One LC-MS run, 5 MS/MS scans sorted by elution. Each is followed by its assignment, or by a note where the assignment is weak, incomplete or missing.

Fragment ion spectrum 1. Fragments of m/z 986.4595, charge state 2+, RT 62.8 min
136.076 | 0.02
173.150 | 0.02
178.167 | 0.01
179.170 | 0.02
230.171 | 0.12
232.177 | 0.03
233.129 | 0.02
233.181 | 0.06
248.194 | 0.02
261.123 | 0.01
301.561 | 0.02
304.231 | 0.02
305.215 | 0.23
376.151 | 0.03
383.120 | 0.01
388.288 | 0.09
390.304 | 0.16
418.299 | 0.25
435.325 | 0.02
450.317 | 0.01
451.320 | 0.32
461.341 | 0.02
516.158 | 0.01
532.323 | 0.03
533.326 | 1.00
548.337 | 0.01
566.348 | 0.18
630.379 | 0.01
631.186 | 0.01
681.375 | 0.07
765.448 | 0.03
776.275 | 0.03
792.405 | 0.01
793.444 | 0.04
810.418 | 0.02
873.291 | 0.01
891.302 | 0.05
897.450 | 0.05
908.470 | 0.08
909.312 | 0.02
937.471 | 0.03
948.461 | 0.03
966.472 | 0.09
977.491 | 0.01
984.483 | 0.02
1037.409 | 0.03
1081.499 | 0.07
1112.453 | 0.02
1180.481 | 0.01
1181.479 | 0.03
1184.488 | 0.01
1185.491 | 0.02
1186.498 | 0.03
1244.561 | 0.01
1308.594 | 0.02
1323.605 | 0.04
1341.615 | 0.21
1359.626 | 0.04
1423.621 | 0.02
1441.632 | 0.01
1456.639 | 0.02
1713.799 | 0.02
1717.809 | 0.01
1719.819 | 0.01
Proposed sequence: (+304.21)-LDPYDS(+79.97)SEDDK(+304.21)
Match confidence: very high, 98%
Mods: a TMTpro tag on the N-terminus, phosphorylation on S6 and a TMTpro tag on K11
Molecular formula: C69[13C]14H129N14[15N]4O34P
Calculated monoisotopic mass: 1970.9007 Da
Intensity explained: 76%
Bond coverage: 10 of 10
Peak assignments:
136.076 | 0.02 <imm Y>
173.150 | 0.02 <?>
178.167 | 0.01 <?>
179.170 | 0.02 <?>
230.171 | 0.12 <?>
232.177 | 0.03 <?>
233.129 | 0.02 <internal PY-28>
233.181 | 0.06 <?>
248.194 | 0.02 <?>
261.123 | 0.01 <internal PY>
301.561 | 0.02 <?>
304.231 | 0.02 <?>
305.215 | 0.23 <tag ion>
376.151 | 0.03 <internal DPY>
383.120 | 0.01 <?>
388.288 | 0.09 <?>
390.304 | 0.16 <a1>
418.299 | 0.25 <b1>
435.325 | 0.02 <?>
450.317 | 0.01 <?>
451.320 | 0.32 <y1>
461.341 | 0.02 <?>
516.158 | 0.01 <?>
532.323 | 0.03 <?>
533.326 | 1.00 <b2>
548.337 | 0.01 <y2-18>
566.348 | 0.18 <y2>
630.379 | 0.01 <b3>
631.186 | 0.01 <?>
681.375 | 0.07 <y3>
765.448 | 0.03 <a4>
776.275 | 0.03 <?>
792.405 | 0.01 <y4-18>
793.444 | 0.04 <b4>
810.418 | 0.02 <y4>
873.291 | 0.01 <?>
891.302 | 0.05 <?>
897.450 | 0.05 <y5>
908.470 | 0.08 <b5>
909.312 | 0.02 <?>
937.471 | 0.03 <prec-98^2+>
948.461 | 0.03 <?>
966.472 | 0.09 <y6-98>
977.491 | 0.01 <b6-98>
984.483 | 0.02 <?>
1037.409 | 0.03 <?>
1081.499 | 0.07 <y7-98>
1112.453 | 0.02 <?>
1180.481 | 0.01 <?>
1181.479 | 0.03 <?>
1184.488 | 0.01 <?>
1185.491 | 0.02 <?>
1186.498 | 0.03 <?>
1244.561 | 0.01 <y8-98>
1308.594 | 0.02 <b9-98>
1323.605 | 0.04 <?>
1341.615 | 0.21 <y9-98>
1359.626 | 0.04 <?>
1423.621 | 0.02 <b10-98>
1441.632 | 0.01 <?>
1456.639 | 0.02 <y10-98>
1713.799 | 0.02 <?>
1717.809 | 0.01 <?>
1719.819 | 0.01 <?>

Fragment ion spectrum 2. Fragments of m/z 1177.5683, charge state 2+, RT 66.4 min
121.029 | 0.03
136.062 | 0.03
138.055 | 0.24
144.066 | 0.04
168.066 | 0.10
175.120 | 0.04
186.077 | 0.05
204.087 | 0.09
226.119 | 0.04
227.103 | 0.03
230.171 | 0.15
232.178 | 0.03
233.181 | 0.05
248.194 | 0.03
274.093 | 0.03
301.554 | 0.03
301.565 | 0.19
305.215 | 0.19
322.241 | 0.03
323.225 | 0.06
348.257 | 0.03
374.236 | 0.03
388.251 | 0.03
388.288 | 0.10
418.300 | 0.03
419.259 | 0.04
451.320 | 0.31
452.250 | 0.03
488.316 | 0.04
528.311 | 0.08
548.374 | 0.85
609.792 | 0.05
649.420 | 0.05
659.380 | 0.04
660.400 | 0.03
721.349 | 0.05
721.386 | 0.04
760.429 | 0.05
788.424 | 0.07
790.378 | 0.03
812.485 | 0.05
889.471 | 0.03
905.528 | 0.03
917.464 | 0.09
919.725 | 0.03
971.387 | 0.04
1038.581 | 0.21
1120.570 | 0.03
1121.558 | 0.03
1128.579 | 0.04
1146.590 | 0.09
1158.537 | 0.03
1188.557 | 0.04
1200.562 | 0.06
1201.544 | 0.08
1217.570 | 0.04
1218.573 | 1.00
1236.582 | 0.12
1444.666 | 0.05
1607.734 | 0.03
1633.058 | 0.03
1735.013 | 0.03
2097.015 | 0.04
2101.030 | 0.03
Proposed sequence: (+304.21)-S(+79.97)REEEWDPEYTPK(+304.21)
Match confidence: very high, 99%
Mods: a TMTpro tag on the N-terminus, phosphorylation on S1 and a TMTpro tag on K13
Molecular formula: C89[13C]14H155N20[15N]4O36P
Calculated monoisotopic mass: 2353.1125 Da
Intensity explained: 54%
Bond coverage: 5 of 12
Peak assignments:
121.029 | 0.03 <?>
136.062 | 0.03 <?>
138.055 | 0.24 <?>
144.066 | 0.04 <?>
168.066 | 0.10 <?>
175.120 | 0.04 <?>
186.077 | 0.05 <?>
204.087 | 0.09 <?>
226.119 | 0.04 <?>
227.103 | 0.03 <internal PE>
230.171 | 0.15 <?>
232.178 | 0.03 <?>
233.181 | 0.05 <?>
248.194 | 0.03 <?>
274.093 | 0.03 <?>
301.554 | 0.03 <?>
301.565 | 0.19 <?>
305.215 | 0.19 <tag ion>
322.241 | 0.03 <?>
323.225 | 0.06 <?>
348.257 | 0.03 <?>
374.236 | 0.03 <?>
388.251 | 0.03 <?>
388.288 | 0.10 <?>
418.300 | 0.03 <?>
419.259 | 0.04 <?>
451.320 | 0.31 <y1>
452.250 | 0.03 <?>
488.316 | 0.04 <?>
528.311 | 0.08 <?>
548.374 | 0.85 <y2>
609.792 | 0.05 <b7-98^2+>
649.420 | 0.05 <y3>
659.380 | 0.04 <b3-98>
660.400 | 0.03 <?>
721.349 | 0.05 <?>
721.386 | 0.04 <?>
760.429 | 0.05 <?>
788.424 | 0.07 <b4-98>
790.378 | 0.03 <y10-18^2+>
812.485 | 0.05 <y4>
889.471 | 0.03 <?>
905.528 | 0.03 <?>
917.464 | 0.09 <b5-98>
919.725 | 0.03 <?>
971.387 | 0.04 <?>
1038.581 | 0.21 <y6>
1120.570 | 0.03 <?>
1121.558 | 0.03 <?>
1128.579 | 0.04 <prec-98^2+>
1146.590 | 0.09 <?>
1158.537 | 0.03 <?>
1188.557 | 0.04 <?>
1200.562 | 0.06 <?>
1201.544 | 0.08 <?>
1217.570 | 0.04 <?>
1218.573 | 1.00 <b7-98>
1236.582 | 0.12 <?>
1444.666 | 0.05 <b9-98>
1607.734 | 0.03 <b10-98>
1633.058 | 0.03 <?>
1735.013 | 0.03 <?>
2097.015 | 0.04 <?>
2101.030 | 0.03 <?>

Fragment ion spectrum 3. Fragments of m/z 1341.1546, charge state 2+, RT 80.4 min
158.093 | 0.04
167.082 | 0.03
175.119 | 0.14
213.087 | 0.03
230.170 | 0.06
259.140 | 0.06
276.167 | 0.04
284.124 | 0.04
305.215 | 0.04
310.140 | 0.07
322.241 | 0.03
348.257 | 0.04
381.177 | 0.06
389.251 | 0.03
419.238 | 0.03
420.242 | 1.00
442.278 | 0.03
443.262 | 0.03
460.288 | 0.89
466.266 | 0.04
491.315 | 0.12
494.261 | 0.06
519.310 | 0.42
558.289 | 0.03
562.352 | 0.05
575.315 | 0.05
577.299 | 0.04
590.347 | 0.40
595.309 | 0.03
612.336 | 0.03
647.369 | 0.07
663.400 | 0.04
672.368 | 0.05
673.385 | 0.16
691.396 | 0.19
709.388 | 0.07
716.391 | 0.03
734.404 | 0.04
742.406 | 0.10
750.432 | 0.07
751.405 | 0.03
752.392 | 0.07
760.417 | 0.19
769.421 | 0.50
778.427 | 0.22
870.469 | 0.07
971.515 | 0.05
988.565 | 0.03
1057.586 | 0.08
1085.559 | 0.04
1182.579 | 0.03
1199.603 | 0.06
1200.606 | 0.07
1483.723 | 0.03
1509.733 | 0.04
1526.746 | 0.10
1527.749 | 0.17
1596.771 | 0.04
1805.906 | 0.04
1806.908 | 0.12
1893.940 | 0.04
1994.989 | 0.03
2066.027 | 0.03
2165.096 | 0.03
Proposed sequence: (+304.21)-DVATSPIS(+79.97)PTENNTTPPDALTR
Match confidence: very high, 99%
Mods: a TMTpro tag on the N-terminus and phosphorylation on S8
Molecular formula: C104[13C]7H183N28[15N]2O44P
Calculated monoisotopic mass: 2680.2918 Da
Intensity explained: 86%
Bond coverage: 18 of 21
Peak assignments:
158.093 | 0.04 <y1-17>
167.082 | 0.03 <?>
175.119 | 0.14 <y1>
213.087 | 0.03 <internal PD>
230.170 | 0.06 <?>
259.140 | 0.06 <y2-17>
276.167 | 0.04 <y2>
284.124 | 0.04 <internal PDA>
305.215 | 0.04 <tag ion>
310.140 | 0.07 <internal PPD>
322.241 | 0.03 <?>
348.257 | 0.04 <?>
381.177 | 0.06 <internal PPDA>
389.251 | 0.03 <y3>
419.238 | 0.03 <?>
420.242 | 1.00 <b1>
442.278 | 0.03 <y4-18>
443.262 | 0.03 <y4-17>
460.288 | 0.89 <y4>
466.266 | 0.04 <?>
491.315 | 0.12 <a2>
494.261 | 0.06 <internal PPDAL>
519.310 | 0.42 <b2>
558.289 | 0.03 <y5-17>
562.352 | 0.05 <a3>
575.315 | 0.05 <y5>
577.299 | 0.04 <?>
590.347 | 0.40 <b3>
595.309 | 0.03 <internal PPDALT>
612.336 | 0.03 <?>
647.369 | 0.07 <?>
663.400 | 0.04 <a4>
672.368 | 0.05 <y6>
673.385 | 0.16 <b4-18>
691.396 | 0.19 <b4>
709.388 | 0.07 <?>
716.391 | 0.03 <?>
734.404 | 0.04 <?>
742.406 | 0.10 <?>
750.432 | 0.07 <a5>
751.405 | 0.03 <y7-18>
752.392 | 0.07 <y7-17>
760.417 | 0.19 <b5-18>
769.421 | 0.50 <y7>
778.427 | 0.22 <b5>
870.469 | 0.07 <y8>
971.515 | 0.05 <y9>
988.565 | 0.03 <b7>
1057.586 | 0.08 <b8-98>
1085.559 | 0.04 <y10>
1182.579 | 0.03 <y11-17>
1199.603 | 0.06 <y11>
1200.606 | 0.07 <y11 isotope>
1483.723 | 0.03 <?>
1509.733 | 0.04 <?>
1526.746 | 0.10 <y14>
1527.749 | 0.17 <y14 isotope>
1596.771 | 0.04 <?>
1805.906 | 0.04 <y17-98>
1806.908 | 0.12 <?>
1893.940 | 0.04 <?>
1994.989 | 0.03 <?>
2066.027 | 0.03 <?>
2165.096 | 0.03 <?>

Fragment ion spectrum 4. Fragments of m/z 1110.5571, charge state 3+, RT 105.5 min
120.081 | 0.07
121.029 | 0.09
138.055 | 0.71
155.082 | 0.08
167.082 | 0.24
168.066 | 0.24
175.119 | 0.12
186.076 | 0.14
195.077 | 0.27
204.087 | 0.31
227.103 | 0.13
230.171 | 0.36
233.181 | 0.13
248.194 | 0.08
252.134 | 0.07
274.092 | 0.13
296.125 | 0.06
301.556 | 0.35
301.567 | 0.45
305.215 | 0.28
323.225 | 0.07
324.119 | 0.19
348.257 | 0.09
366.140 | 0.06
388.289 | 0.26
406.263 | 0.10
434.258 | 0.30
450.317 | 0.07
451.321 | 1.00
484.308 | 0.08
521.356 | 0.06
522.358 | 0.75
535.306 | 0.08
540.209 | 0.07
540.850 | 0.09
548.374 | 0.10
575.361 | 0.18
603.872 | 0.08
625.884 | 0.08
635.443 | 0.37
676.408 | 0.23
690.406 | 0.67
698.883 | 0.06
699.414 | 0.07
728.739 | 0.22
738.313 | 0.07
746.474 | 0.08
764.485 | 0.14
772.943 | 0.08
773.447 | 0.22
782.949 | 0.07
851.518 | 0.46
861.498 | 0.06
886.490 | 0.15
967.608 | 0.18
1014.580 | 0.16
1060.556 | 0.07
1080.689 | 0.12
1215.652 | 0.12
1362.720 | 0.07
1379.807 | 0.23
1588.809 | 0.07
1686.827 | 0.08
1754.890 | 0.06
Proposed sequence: (+304.21)-ETK(+304.21)LS(+79.97)TEPS(+79.97)PEFSNYSEIAK(+304.21)
Match confidence: high, 95%
Mods: a TMTpro tag on the N-terminus, a TMTpro tag on K3, phosphorylation on S5, phosphorylation on S9 and a TMTpro tag on K20
Molecular formula: C123[13C]21H230N26[15N]6O52P2
Calculated monoisotopic mass: 3328.6339 Da
Intensity explained: 49%
Bond coverage: 13 of 19
Peak assignments:
120.081 | 0.07 <imm F>
121.029 | 0.09 <?>
138.055 | 0.71 <?>
155.082 | 0.08 <?>
167.082 | 0.24 <?>
168.066 | 0.24 <?>
175.119 | 0.12 <?>
186.076 | 0.14 <?>
195.077 | 0.27 <?>
204.087 | 0.31 <?>
227.103 | 0.13 <internal EP>
230.171 | 0.36 <?>
233.181 | 0.13 <?>
248.194 | 0.08 <?>
252.134 | 0.07 <?>
274.092 | 0.13 <?>
296.125 | 0.06 <?>
301.556 | 0.35 <?>
301.567 | 0.45 <?>
305.215 | 0.28 <tag ion>
323.225 | 0.07 <?>
324.119 | 0.19 <?>
348.257 | 0.09 <?>
366.140 | 0.06 <?>
388.289 | 0.26 <?>
406.263 | 0.10 <a1>
434.258 | 0.30 <b1>
450.317 | 0.07 <?>
451.321 | 1.00 <y1>
484.308 | 0.08 <b3^2+>
521.356 | 0.06 <?>
522.358 | 0.75 <y2>
535.306 | 0.08 <b2>
540.209 | 0.07 <?>
540.850 | 0.09 <b4^2+>
548.374 | 0.10 <?>
575.361 | 0.18 <b5-98^2+>
603.872 | 0.08 <?>
625.884 | 0.08 <b6-98^2+>
635.443 | 0.37 <y3>
676.408 | 0.23 <?>
690.406 | 0.67 <b7-98^2+>
698.883 | 0.06 <?>
699.414 | 0.07 <?>
728.739 | 0.22 <?>
738.313 | 0.07 <internal PEFSNY>
746.474 | 0.08 <y4-18>
764.485 | 0.14 <y4>
772.943 | 0.08 <?>
773.447 | 0.22 <?>
782.949 | 0.07 <?>
851.518 | 0.46 <y5>
861.498 | 0.06 <?>
886.490 | 0.15 <?>
967.608 | 0.18 <b3>
1014.580 | 0.16 <y6>
1060.556 | 0.07 <?>
1080.689 | 0.12 <b4>
1215.652 | 0.12 <y8>
1362.720 | 0.07 <y9>
1379.807 | 0.23 <b7-98>
1588.809 | 0.07 <y11>
1686.827 | 0.08 <?>
1754.890 | 0.06 <y13-98>

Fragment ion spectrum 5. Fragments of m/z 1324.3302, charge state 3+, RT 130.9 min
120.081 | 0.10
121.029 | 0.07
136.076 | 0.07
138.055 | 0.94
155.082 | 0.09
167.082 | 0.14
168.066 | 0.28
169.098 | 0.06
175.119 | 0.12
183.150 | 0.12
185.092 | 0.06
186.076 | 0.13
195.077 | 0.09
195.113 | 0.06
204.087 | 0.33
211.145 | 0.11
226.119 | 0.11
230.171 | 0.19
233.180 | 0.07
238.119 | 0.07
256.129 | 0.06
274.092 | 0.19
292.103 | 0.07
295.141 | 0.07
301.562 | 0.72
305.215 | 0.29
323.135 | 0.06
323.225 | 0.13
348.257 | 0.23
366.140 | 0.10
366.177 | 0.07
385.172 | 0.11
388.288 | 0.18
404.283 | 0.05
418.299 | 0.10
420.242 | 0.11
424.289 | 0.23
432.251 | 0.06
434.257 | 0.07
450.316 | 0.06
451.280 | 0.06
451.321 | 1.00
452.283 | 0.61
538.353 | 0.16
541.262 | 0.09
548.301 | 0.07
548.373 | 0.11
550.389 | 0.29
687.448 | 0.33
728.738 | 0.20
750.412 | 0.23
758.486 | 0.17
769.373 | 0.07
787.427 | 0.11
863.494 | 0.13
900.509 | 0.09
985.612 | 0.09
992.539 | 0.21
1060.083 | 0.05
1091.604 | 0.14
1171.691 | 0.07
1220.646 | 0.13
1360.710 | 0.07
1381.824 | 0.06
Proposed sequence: (+304.21)-FPSNLEVEAS(+79.97)PQAPSAEVNAS(+79.97)PLWNLAHVK(+304.21)
Match confidence: moderate, 70%
Alternative assignments: (+304.21)-FPSNLEVEAS(+79.97)PQAPS(+79.97)AEVNASPLWNLAHVK(+304.21), very low, 25%
Peak assignments (top candidate):
120.081 | 0.10 <imm F>
121.029 | 0.07 <?>
136.076 | 0.07 <?>
138.055 | 0.94 <?>
155.082 | 0.09 <?>
167.082 | 0.14 <?>
168.066 | 0.28 <?>
169.098 | 0.06 <?>
175.119 | 0.12 <?>
183.150 | 0.12 <?>
185.092 | 0.06 <?>
186.076 | 0.13 <?>
195.077 | 0.09 <?>
195.113 | 0.06 <?>
204.087 | 0.33 <?>
211.145 | 0.11 <?>
226.119 | 0.11 <?>
230.171 | 0.19 <?>
233.180 | 0.07 <?>
238.119 | 0.07 <internal APS-18>
256.129 | 0.06 <internal APS>
274.092 | 0.19 <?>
292.103 | 0.07 <?>
295.141 | 0.07 <?>
301.562 | 0.72 <?>
305.215 | 0.29 <tag ion>
323.135 | 0.06 <?>
323.225 | 0.13 <?>
348.257 | 0.23 <?>
366.140 | 0.10 <?>
366.177 | 0.07 <?>
385.172 | 0.11 <internal PSAE>
388.288 | 0.18 <?>
404.283 | 0.05 <?>
418.299 | 0.10 <?>
420.242 | 0.11 <?>
424.289 | 0.23 <a1>
432.251 | 0.06 <?>
434.257 | 0.07 <?>
450.316 | 0.06 <?>
451.280 | 0.06 <?>
451.321 | 1.00 <y1>
452.283 | 0.61 <b1>
538.353 | 0.16 <?>
541.262 | 0.09 <internal PSNLE>
548.301 | 0.07 <?>
548.373 | 0.11 <?>
550.389 | 0.29 <y2>
687.448 | 0.33 <y3>
728.738 | 0.20 <?>
750.412 | 0.23 <b4>
758.486 | 0.17 <y4>
769.373 | 0.07 <?>
787.427 | 0.11 <?>
863.494 | 0.13 <b5>
900.509 | 0.09 <?>
985.612 | 0.09 <y6>
992.539 | 0.21 <b6>
1060.083 | 0.05 <y17-98^2+>
1091.604 | 0.14 <b7>
1171.691 | 0.07 <y7>
1220.646 | 0.13 <b8>
1360.710 | 0.07 <b10-98>
1381.824 | 0.06 <y9>

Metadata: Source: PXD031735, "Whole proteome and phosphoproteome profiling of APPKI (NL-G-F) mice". Sample: Mus musculus. Sample details: material: brain. Proteolytic enzyme: trypsin. MS instrument: Q Exactive HF | fragmentation: HCD.